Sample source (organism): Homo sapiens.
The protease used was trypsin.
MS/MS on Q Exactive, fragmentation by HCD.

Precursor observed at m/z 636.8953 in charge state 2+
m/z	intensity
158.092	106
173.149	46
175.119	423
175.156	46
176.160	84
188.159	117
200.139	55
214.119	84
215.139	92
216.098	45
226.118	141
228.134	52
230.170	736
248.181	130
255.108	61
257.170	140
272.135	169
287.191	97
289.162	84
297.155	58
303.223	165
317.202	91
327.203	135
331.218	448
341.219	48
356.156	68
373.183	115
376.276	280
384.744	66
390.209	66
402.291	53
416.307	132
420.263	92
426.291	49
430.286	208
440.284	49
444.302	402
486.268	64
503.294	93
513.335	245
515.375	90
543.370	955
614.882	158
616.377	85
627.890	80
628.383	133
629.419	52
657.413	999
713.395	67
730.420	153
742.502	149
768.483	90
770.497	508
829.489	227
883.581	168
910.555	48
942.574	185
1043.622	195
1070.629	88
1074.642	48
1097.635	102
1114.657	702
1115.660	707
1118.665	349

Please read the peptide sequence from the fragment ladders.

The neutral mass of the precursor (m/z 636.8953, 2+) is 1271.776 Da.

With water plus a proton (19.018) as the starting point, the y ladder from the C-terminus reads:
y1 175.119: +156.101 = R
y2 289.162: +114.043 = N
y3 390.209: +101.047 = T
y4 503.294: +113.085 = L/I
y5 616.377: +113.083 = L/I
y6 730.420: +114.043 = N
y7 829.489: +99.069 = V
y8 942.574: +113.085 = L/I
The last y ion falls 330.21 short of MH+, which corresponds to T with the terminal +229.16

Start at 1.007 (a proton) and follow the b series from the N-terminus:
b1 331.218: +330.211 = T with the terminal +229.16
b2 444.302: +113.084 = L/I
b3 543.370: +99.068 = V
b4 657.413: +114.043 = N
b5 770.497: +113.084 = L/I
b6 883.581: +113.084 = L/I
What remains between the final b ion and the whole peptide (MH+, less water)? 371.19 = a stretch that the mass alone does not identify

Matched peptide: (+229.16)-TIVNILTNR. Calculated mass: 1271.776 Da. Telling L from I takes more than these masses.

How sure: confident, 99%
Peak labels: 657.413 (b4); 543.370 (b3); 230.170 (whole tag); 770.497 (b5); 331.218 (b1); 175.119 (y1); 444.302 (b2); 829.489 (y7); 942.574 (y8); 272.135 (y2-17); 883.581 (b6); 303.223 (a1); 730.420 (y6); 742.502 (a5); 327.203 (int. IVN); 628.383 (parent-17^2); 416.307 (a2); 373.183 (y3-17); 158.092 (y1-17); 503.294 (y4); 215.139 (int. LT); 515.375 (a3); 616.377 (y5); 214.119 (int. VN); 289.162 (y2); 627.890 (parent-18^2); 713.395 (y6-17); 390.209 (y3); 486.268 (y4-17); 200.139 (int. NI-28); 228.134 (int. NI); 629.419 (a4); 440.284 (int. IVNI); 426.291 (b2-18); 341.219 (int. NIL); 216.098 (int. TN)